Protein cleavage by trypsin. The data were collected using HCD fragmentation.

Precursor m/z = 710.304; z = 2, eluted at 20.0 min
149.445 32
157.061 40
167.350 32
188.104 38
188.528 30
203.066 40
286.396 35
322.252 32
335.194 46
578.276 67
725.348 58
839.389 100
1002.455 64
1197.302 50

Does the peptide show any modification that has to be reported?
Negative.

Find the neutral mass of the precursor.
Multiplying (m/z − 1.00728) by 2 gives a neutral mass of 1418.593 Da.

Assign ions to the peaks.
y3	335.19
y5	578.28
y6	725.35
y7	839.39
y8	1002.46
b2	203.07

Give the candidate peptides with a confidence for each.
1. SDNTYNFNESTK | 99%

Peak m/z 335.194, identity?
m/z 335.194 = y3; the last 3 residues (STK), charge 1+.